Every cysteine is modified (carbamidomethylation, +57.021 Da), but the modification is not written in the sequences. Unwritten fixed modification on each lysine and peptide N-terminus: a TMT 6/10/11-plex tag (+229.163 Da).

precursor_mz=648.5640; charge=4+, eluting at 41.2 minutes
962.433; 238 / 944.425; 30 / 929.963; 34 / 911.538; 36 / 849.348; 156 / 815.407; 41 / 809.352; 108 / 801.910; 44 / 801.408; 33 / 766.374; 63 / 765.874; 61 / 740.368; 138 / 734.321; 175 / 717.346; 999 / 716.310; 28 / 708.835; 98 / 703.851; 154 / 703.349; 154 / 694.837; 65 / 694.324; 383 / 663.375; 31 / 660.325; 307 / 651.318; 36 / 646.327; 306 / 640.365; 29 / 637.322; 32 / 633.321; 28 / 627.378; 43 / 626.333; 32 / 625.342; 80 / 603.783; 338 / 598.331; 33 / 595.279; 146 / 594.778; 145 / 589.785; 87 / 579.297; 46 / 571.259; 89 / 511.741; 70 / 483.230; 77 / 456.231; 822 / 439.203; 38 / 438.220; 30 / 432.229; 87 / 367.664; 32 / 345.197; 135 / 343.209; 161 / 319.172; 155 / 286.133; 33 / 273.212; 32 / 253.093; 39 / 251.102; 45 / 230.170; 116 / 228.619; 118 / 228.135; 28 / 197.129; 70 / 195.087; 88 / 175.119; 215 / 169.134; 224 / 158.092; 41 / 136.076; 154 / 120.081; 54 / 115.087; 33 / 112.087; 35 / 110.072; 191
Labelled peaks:
110.072  H immonium
112.087  R-NH3 immonium
120.081  F immonium
136.076  Y immonium
158.092  y1-NH3
169.134  int. PV-CO
175.119  y1
195.087  int. HG
197.129  int. PV
228.135  int. LN
228.619  y4^2
230.170  cleaved tag
253.093  int. DH
286.133  y5^2
319.172  y3
345.197  b1
367.664  y6^2
432.229  b2
438.220  y4-H2O
439.203  y4-NH3
456.231  y4
483.230  b6^2
511.741  b7^2
571.259  y5
579.297  b3
594.778  b9-H2O^2
595.279  b9-H2O^2+i
603.783  b9^2
651.318  b10-H2O^2
660.325  b10^2
694.324  b4
708.835  b11-NH3^2
716.310  y6-H2O
717.346  b11^2
734.321  y6
765.874  b12^2
766.374  b12^2+i
809.352  b5
815.407  b13^2
849.348  y7
944.425  y8-H2O
962.433  y8
Best match: DSFDDRGPSLNPVLDYDHGSR (very high)
Modified residues: only the fixed ones
Theoretical neutral mass: 2590.2251 Da
Precursor mass error: +0.7 ppm
Intensity explained: 80%
Backbone bonds with an ion: 18 of 20
Order not fixed by the main ion series: P8-S9, G19-S20

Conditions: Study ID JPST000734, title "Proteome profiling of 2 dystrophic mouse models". The sample material stems from Mus musculus. Recorded for this sample: strain: C57BL/6 background; material: tibialis anterior muscle; health: mixed: healthy and Duchenne muscular dystrophy models; time: 80 weeks of age; multiplexed genotypes: wild type, mdx, mdx52 (3 mice each); fraction: IEF fraction 24. Proteins were cut into peptides with trypsin. Mass spectrometer Q Exactive, fragmentation HCD.